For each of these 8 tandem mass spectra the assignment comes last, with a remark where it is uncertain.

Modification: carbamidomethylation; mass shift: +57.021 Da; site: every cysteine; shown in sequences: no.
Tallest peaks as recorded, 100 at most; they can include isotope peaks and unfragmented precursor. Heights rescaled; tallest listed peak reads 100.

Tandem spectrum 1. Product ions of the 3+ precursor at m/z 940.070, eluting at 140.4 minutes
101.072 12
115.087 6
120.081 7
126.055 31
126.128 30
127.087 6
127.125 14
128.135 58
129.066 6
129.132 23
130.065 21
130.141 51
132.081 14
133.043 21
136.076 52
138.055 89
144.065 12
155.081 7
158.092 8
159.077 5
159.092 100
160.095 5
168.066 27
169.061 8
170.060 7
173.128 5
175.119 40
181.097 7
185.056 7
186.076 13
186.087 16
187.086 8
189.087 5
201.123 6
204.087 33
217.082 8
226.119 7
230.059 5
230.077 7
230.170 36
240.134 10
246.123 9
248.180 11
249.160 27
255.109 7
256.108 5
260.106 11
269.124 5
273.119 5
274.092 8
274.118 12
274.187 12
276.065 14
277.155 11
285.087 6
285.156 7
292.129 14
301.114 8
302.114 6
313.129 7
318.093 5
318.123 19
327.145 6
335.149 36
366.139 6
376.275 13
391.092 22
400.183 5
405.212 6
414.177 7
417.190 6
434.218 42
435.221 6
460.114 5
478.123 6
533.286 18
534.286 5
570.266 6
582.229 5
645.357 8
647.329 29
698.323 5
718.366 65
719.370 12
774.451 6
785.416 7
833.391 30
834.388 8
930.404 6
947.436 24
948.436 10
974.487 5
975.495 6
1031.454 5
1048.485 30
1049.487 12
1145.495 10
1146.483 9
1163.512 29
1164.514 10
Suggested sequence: LYQGSWGTVCDDSWDTNDANVVCR
Estimated confidence: confident, 99%
Observed mass: 2817.188 Da
Ions assigned: imm. Q = 101.072; imm. C(cam) = 133.043; imm. Y = 136.076; y1-17 = 158.092; imm. W = 159.092; imm. W M+1 = 160.095; y1 = 175.119; a2 = 249.160; int(QGS-18) = 255.109; int(QGS) = 273.119; b2 = 277.155; int(ANV) = 285.156; int(NDA) = 301.114; int(DDS) = 318.093; y2-17 = 318.123; y2 = 335.149; int(CDD) = 391.092; int(DANV) = 400.183; b3 = 405.212; y3-17 = 417.190; y3 = 434.218; y3 M+1 = 435.221; int(CDDS) = 478.123; y4 = 533.286; y4 M+1 = 534.286; y5 = 647.329; y6 = 718.366; y6 M+1 = 719.370; y7 = 833.391; y7 M+1 = 834.388; y8-17 = 930.404; y8 = 947.436; y8 M+1 = 948.436; y9-17 = 1031.454; y9 = 1048.485; y9 M+1 = 1049.487; y10-18 = 1145.495; y10-17 = 1146.483; y10 = 1163.512; y10 M+1 = 1164.514

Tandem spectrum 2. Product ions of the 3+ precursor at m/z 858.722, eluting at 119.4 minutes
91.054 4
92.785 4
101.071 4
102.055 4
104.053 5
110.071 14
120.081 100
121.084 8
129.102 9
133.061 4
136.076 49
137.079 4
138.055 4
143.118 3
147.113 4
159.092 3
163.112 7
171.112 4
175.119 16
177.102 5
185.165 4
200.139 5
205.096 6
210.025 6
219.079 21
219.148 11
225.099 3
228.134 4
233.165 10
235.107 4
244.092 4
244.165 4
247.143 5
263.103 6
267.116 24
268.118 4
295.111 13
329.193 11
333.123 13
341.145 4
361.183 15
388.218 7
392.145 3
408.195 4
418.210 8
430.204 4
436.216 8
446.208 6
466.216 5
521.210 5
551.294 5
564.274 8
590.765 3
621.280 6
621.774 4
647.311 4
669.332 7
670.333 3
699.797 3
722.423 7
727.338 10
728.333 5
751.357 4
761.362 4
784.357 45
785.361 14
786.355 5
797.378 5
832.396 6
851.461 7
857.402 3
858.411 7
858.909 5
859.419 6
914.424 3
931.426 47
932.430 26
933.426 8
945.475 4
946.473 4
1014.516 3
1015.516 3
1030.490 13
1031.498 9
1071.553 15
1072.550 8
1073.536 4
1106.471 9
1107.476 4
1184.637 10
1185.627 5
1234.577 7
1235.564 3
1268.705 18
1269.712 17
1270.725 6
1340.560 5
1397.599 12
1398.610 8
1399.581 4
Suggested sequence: FINTERDDDYAGFVFGYQSSSR
Estimated confidence: confident, 99%
Observed mass: 2573.144 Da
Ions assigned: imm. Q = 101.071; imm. E = 102.055; imm. F = 120.081; imm. F M+1 = 121.084; imm. Y = 136.076; imm. Y M+1 = 137.079; y1 = 175.119; int(GF-28) = 177.102; int(IN-28) = 200.139; int(GF) = 205.096; int(FV-28) = 219.148; int(IN) = 228.134; a2 = 233.165; int(YA) = 235.107; int(FV) = 247.143; y4-18 = 418.210; b7-17^2 = 430.204; y4 = 436.216; y8^2 = 466.216; y5 = 564.274; y6 = 727.338; y7 = 784.357; y7 M+1 = 785.361; y8 = 931.426; y8 M+1 = 932.430; y8 M+2 = 933.426; y9 = 1030.490; y9 M+1 = 1031.498; b9 = 1106.471; b9 M+1 = 1107.476; y11 = 1234.577; b11 = 1340.560; b12 = 1397.599; b12 M+1 = 1398.610

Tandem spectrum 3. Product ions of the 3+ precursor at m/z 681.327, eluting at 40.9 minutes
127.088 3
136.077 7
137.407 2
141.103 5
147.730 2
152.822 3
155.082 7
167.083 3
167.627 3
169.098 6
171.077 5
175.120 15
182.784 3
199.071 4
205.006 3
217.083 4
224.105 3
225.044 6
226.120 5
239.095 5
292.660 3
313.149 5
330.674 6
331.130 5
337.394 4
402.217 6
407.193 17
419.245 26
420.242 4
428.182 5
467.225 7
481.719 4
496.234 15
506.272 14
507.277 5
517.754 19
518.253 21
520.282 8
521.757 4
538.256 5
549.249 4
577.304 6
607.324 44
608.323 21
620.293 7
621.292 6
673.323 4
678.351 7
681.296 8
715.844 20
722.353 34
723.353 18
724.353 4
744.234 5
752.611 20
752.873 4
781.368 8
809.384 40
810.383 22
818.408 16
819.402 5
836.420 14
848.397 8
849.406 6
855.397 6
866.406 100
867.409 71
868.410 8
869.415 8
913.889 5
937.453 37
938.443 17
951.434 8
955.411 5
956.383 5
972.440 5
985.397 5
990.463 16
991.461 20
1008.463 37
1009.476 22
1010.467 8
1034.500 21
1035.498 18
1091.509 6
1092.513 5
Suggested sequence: PPPDLGTGTDGPAGSDTSPFR
Estimated confidence: confident, 99%
Observed mass: 2040.959 Da
Ions assigned: int(GP-28) = 127.088; int(PA-28) = 141.103; int(GP) = 155.082; int(PA) = 169.098; y1 = 175.120; int(TD-18) = 199.071; int(TD) = 217.083; int(GPA) = 226.120; int(GTDG) = 331.130; y3-17 = 402.217; b4 = 407.193; y3 = 419.245; int(PAGSD) = 428.182; y4 = 506.272; y4 M+1 = 507.277; y10^2 = 517.754; y10^2 M+1 = 518.253; b5 = 520.282; b6 = 577.304; y5 = 607.324; y5 M+1 = 608.323; b7 = 678.351; y6 = 722.353; y6 M+1 = 723.353; y6 M+2 = 724.353; y7 = 809.384; y7 M+1 = 810.383; b9-18 = 818.408; b9 = 836.420; y8-18 = 848.397; y8-18 M+1 = 849.406; y8 = 866.406; y8 M+1 = 867.409; y8 M+2 = 868.410; y8 M+3 = 869.415; y9 = 937.453; b10 = 951.434; b11-18 = 990.463; b11 = 1008.463; y10 = 1034.500; y10 M+1 = 1035.498; y11 = 1091.509; y11 M+1 = 1092.513

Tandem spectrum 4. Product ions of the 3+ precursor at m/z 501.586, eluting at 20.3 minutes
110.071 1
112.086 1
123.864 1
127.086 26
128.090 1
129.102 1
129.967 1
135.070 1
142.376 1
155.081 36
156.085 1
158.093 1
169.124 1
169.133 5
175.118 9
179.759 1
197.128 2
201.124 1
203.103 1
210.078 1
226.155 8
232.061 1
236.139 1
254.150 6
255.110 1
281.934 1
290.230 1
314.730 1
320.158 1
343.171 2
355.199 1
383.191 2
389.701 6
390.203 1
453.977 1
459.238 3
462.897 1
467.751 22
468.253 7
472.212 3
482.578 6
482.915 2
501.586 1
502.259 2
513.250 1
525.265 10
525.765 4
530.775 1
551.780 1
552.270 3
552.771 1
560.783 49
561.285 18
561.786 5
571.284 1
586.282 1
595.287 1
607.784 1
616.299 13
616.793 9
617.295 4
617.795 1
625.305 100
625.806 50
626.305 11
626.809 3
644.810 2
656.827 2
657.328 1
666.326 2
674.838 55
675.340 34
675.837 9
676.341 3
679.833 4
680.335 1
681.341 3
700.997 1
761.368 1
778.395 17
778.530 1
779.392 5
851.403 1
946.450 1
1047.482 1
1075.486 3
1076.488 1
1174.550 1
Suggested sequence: GPVEADRPPANSHR
Estimated confidence: confident, 99%
Observed mass: 1501.736 Da
Ions assigned: imm. H = 110.071; imm. R-17 = 112.086; a2 = 127.086; a2 M+1 = 128.090; b2 = 155.081; b2 M+1 = 156.085; y1-17 = 158.093; int(PV-28) = 169.133; y1 = 175.118; int(PV) = 197.128; a3 = 226.155; b3-18 = 236.139; b3 = 254.150; int(ADR) = 343.171; a4 = 355.199; b4 = 383.191; y7^2 = 389.701; y7^2 M+1 = 390.203; y8-17^2 = 459.238; y8^2 = 467.751; y8^2 M+1 = 468.253; int(EADR) = 472.212; y13^3 = 482.578; y13^3 M+1 = 482.915; parent^3 = 501.586; y4 = 513.250; y9^2 = 525.265; y9^2 M+1 = 525.765; y10-18^2 = 551.780; y10-17^2 = 552.270; y10-17^2 M+1 = 552.771; y10^2 = 560.783; y10^2 M+1 = 561.285; y10^2 M+2 = 561.786; y11-18^2 = 616.299; y11^2 = 625.305; y11^2 M+1 = 625.806; y11^2 M+2 = 626.305; y11^2 M+3 = 626.809; y12-17^2 = 666.326; y12^2 = 674.838; y12^2 M+1 = 675.340; y12^2 M+2 = 675.837; y12^2 M+3 = 676.341; y6 = 681.341; y7-17 = 761.368; y7 = 778.395; y7 M+1 = 779.392; b12-17 = 1174.550

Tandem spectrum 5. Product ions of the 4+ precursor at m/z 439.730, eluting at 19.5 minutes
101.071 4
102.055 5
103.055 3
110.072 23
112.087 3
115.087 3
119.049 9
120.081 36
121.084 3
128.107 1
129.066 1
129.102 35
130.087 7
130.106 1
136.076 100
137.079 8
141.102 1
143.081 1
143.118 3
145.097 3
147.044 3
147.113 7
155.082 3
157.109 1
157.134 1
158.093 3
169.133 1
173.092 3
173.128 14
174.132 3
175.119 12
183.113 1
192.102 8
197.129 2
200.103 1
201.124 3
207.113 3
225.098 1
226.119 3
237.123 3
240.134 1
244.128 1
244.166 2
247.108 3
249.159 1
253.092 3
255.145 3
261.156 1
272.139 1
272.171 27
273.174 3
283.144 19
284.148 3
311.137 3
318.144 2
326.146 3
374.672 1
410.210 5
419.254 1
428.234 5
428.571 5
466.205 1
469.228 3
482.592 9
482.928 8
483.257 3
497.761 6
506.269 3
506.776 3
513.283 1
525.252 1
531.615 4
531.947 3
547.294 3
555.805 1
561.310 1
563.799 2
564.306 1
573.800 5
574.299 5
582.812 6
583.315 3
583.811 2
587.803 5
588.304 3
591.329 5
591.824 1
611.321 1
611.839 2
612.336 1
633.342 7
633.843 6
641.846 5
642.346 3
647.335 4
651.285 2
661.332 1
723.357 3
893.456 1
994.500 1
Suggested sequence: YFYTAVSRPGRGEPR
Estimated confidence: fairly confident, 95%
Observed mass: 1754.891 Da
Ions assigned: imm. E = 102.055; imm. R-17 = 112.087; imm. F = 120.081; imm. F M+1 = 121.084; imm. Y = 136.076; imm. Y M+1 = 137.079; int(TA-28) = 145.097; int(PG) = 155.082; y1-18 = 157.109; y1-17 = 158.093; int(TA) = 173.092; y1 = 175.119; y3-18^2 = 192.102; y2-17 = 255.145; y2 = 272.171; y2 M+1 = 273.174; a2 = 283.144; a2 M+1 = 284.148; b2 = 311.137; y12^3 = 428.234; y12^3 M+1 = 428.571; y13^3 = 482.592; y13^3 M+1 = 482.928; y9-17^2 = 497.761; y9^2 = 506.269; y14^3 = 531.615; y14^3 M+1 = 531.947; y10-17^2 = 547.294; y10^2 = 555.805; y11-17^2 = 582.812; y11-17^2 M+1 = 583.315; y11^2 = 591.329; y12-17^2 = 633.342; y12-17^2 M+1 = 633.843; y12^2 = 641.846; y12^2 M+1 = 642.346; y9-17 = 994.500

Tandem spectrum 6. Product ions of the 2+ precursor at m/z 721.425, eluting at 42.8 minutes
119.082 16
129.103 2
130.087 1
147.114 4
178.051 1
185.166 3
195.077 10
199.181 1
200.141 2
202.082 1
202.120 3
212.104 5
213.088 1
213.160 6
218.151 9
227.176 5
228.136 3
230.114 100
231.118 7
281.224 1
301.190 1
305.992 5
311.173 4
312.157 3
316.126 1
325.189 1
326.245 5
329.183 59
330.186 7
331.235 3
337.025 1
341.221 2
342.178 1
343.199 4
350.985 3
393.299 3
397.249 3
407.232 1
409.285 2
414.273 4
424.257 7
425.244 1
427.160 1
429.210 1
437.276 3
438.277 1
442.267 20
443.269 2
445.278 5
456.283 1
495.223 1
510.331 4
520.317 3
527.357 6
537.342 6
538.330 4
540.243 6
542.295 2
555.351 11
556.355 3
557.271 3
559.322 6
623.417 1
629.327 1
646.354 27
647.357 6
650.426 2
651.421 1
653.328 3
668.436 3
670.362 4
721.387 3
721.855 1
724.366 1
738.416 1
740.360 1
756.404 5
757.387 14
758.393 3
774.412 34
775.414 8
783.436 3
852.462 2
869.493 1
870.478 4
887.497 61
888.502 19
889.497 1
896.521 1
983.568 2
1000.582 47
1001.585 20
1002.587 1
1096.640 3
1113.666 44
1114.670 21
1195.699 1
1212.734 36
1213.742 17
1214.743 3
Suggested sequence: TQVLLLQSNNIAK
Estimated confidence: confident, 99%
Observed mass: 1440.835 Da
Ions assigned: y1-18 = 129.103; y1-17 = 130.087; y1 = 147.114; int(VL-28) = 185.166; int(LL-28) = 199.181; y2-18 = 200.141; int(SN) = 202.082; a2 = 202.120; b2-18 = 212.104; b2-17 = 213.088; int(VL) = 213.160; y2 = 218.151; int(LL) = 227.176; int(QV) = 228.136; b2 = 230.114; b2 M+1 = 231.118; a3 = 301.190; b3-18 = 311.173; b3-17 = 312.157; int(SNN) = 316.126; int(VLL) = 326.245; b3 = 329.183; b3 M+1 = 330.186; y3 = 331.235; int(QVL) = 341.221; int(NNI) = 342.178; a4 = 414.273; b4-18 = 424.257; b4-17 = 425.244; int(SNNI) = 429.210; b4 = 442.267; b4 M+1 = 443.269; y4 = 445.278; a5 = 527.357; b5-18 = 537.342; b5-17 = 538.330; y5-17 = 542.295; b5 = 555.351; b5 M+1 = 556.355; y5 = 559.322; y6-17 = 629.327; y6 = 646.354; y6 M+1 = 647.357; b6-18 = 650.426; b6 = 668.436; y7-18 = 756.404; y7-17 = 757.387; y7-17 M+1 = 758.393; y7 = 774.412; y7 M+1 = 775.414; y8-18 = 869.493; y8-17 = 870.478; y8 = 887.497; y8 M+1 = 888.502; y9 = 1000.582; y9 M+1 = 1001.585; y9 M+2 = 1002.587; y10-17 = 1096.640; y10 = 1113.666; y10 M+1 = 1114.670; y11-17 = 1195.699; y11 = 1212.734; y11 M+1 = 1213.742; y11 M+2 = 1214.743

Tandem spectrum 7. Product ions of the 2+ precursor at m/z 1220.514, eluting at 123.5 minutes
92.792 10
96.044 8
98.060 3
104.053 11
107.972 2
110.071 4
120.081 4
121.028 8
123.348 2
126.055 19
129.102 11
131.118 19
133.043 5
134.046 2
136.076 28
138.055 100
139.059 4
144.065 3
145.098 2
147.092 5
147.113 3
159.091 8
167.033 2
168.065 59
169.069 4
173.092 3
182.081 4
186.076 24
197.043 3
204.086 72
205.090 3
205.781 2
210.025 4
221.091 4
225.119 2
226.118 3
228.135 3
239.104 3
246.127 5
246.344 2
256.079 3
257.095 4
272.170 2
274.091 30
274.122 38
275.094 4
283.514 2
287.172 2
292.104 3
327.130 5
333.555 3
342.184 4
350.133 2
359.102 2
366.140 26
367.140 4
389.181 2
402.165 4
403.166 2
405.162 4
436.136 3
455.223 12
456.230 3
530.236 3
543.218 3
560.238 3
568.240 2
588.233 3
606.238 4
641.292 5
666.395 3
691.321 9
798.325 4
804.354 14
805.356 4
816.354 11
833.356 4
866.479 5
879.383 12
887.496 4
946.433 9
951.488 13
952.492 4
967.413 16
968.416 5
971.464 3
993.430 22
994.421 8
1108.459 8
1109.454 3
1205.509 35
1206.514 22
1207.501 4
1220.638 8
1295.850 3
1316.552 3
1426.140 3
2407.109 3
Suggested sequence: LCMGSGLNLCEPN(deam)NKEGYYGY
Estimated confidence: leaning, 70%
Other possibilities: LCMGSGLNLCEPNN(deam)KEGYYGY (doubtful, 25%)
Too few site-determining ions to place the modification firmly.
Observed mass: 2439.013 Da
Ions assigned (top candidate): imm. M = 104.053; imm. C(cam) = 133.043; imm. Y = 136.076; y1 = 182.081; y2-18 = 221.091; y2 = 239.104; a2 = 246.127; b2 = 274.122; int(PN(deam)N) = 327.130; int(EGY) = 350.133; y3 = 402.165; int(LCE) = 403.166; b3 = 405.162; int(PN(deam)NK) = 455.223; int(PN(deam)NK) M+1 = 456.230; b6-18 = 588.233; b6 = 606.238; int(PN(deam)NKEG) = 641.292; b8 = 833.356; y7 = 879.383; b9 = 946.433; y8 = 993.430; y9 = 1108.459; y9 M+1 = 1109.454; y10 = 1205.509; y10 M+1 = 1206.514; y11-18 = 1316.552

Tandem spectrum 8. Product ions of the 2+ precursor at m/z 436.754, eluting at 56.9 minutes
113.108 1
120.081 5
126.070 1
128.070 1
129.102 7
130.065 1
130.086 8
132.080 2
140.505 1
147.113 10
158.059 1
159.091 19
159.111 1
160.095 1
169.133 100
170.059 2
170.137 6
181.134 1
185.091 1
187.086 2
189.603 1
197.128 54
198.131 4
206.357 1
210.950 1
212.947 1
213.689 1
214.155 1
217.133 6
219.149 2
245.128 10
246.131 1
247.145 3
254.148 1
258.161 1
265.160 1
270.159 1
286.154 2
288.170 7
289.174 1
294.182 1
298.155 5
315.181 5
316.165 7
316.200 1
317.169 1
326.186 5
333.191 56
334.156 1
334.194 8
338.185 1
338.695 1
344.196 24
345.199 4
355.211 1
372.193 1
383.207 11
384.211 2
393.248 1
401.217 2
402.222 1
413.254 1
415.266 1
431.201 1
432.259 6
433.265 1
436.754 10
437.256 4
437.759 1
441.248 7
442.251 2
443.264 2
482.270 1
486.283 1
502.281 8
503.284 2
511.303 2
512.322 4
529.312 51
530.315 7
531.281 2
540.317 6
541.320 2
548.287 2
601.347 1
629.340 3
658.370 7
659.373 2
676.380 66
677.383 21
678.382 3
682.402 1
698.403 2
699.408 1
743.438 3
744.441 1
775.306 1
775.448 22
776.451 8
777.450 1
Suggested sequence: PVFPVWK
Estimated confidence: confident, 99%
Observed mass: 871.493 Da
Ions assigned: imm. F = 120.081; y1-18 = 129.102; y1-17 = 130.086; y1 = 147.113; imm. W = 159.091; imm. W M+1 = 160.095; a2 = 169.133; a2 M+1 = 170.137; b2 = 197.128; b2 M+1 = 198.131; int(FP-28) = 217.133; int(VF-28) = 219.149; int(FP) = 245.128; int(FP) M+1 = 246.131; int(VF) = 247.145; int(VW-28) = 258.161; y4^2 = 265.160; int(VW) = 286.154; y2-18 = 315.181; y2-17 = 316.165; a3 = 316.200; y2-17 M+1 = 317.169; b3-18 = 326.186; y2 = 333.191; y2 M+1 = 334.194; y5^2 = 338.695; b3 = 344.196; b3 M+1 = 345.199; int(PVW) = 383.207; int(PVW) M+1 = 384.211; a4 = 413.254; y3 = 432.259; y3 M+1 = 433.265; parent^2 = 436.754; parent^2 M+1 = 437.256; parent^2 M+2 = 437.759; b4 = 441.248; b4 M+1 = 442.251; int(VFPV) = 443.264; y4-18 = 511.303; a5 = 512.322; y4 = 529.312; y4 M+1 = 530.315; b5 = 540.317; b5 M+1 = 541.320; y5 = 676.380; y5 M+1 = 677.383; y5 M+2 = 678.382; y6 = 775.448; y6 M+1 = 776.451; y6 M+2 = 777.450

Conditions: Sample species: Homo sapiens. The method of fragmentation was HCD.